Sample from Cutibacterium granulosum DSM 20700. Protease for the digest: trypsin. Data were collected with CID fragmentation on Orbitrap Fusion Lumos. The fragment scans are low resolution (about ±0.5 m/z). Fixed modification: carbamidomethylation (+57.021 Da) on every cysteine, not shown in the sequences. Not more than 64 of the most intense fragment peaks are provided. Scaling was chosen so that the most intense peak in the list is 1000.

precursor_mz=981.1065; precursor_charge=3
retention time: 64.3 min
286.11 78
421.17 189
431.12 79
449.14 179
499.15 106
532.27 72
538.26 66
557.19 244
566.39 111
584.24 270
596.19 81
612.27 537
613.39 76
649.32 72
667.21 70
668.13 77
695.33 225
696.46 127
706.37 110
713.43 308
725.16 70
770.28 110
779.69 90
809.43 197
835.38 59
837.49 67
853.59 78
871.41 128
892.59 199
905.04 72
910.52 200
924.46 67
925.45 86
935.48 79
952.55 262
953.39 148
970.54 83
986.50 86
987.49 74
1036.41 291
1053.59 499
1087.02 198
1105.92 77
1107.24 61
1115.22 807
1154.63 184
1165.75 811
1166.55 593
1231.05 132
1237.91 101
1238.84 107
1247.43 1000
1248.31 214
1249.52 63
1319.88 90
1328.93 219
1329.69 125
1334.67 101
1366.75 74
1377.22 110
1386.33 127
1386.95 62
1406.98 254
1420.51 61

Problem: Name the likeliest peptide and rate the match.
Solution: GLDYYTGTVYETMLSGHESMGSVSSGGR - 99%

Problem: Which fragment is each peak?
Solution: {"649.32": "y7", "706.37": "y8", "837.49": "y9", "924.46": "y10", "1053.59": "y11", "1334.67": "y14", "668.13": "y14++", "905.04": "y18++", "986.50": "y19++", "1115.22": "y22++", "1165.75": "y23++", "1328.93": "y25++", "1386.33": "y26++", "286.11": "b3", "449.14": "b4", "612.27": "b5", "713.43": "b6", "770.28": "b7", "871.41": "b8", "970.54": "b9", "1105.92": "y22-H2O++", "1377.22": "y26-H2O++", "431.12": "b4-H2O", "695.33": "b6-H2O", "952.55": "b9-H2O", "1231.05": "b23-H2O++", "421.17": "a4", "584.24": "a5", "1036.41": "y11-NH3 or y20++", "1247.43": "y13 or y24++", "613.39": "b5 isotope", "696.46": "b6-H2O isotope", "953.39": "b9-H2O isotope"}

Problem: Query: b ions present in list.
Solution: b3, b4, b5, b6, b7, b8 and b9.